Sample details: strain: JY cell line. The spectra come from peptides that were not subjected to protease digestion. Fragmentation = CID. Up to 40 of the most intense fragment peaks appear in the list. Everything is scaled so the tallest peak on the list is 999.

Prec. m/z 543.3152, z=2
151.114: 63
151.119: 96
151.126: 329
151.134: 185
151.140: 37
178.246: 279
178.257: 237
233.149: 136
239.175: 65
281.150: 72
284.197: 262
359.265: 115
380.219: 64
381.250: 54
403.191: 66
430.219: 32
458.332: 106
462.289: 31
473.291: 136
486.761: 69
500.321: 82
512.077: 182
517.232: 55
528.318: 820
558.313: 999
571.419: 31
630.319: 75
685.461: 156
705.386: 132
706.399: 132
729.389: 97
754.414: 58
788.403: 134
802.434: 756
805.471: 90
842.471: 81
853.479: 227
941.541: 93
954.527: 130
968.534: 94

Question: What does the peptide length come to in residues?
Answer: The peptide is 10 residues long.

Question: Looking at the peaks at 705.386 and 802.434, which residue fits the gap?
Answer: Observed 97.048, residue mass 97.053, matched to proline (P).

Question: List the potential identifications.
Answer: GLLPFPEVTL
Confidence: confident

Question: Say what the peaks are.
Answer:
233.149: y2
558.313: y5
705.386: y6
802.434: y7
284.197: b3
381.250: b4
528.318: b5
754.414: b7
853.479: b8
954.527: b9
500.321: a5

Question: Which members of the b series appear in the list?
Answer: b3, b4, b5, b7, b8 and b9.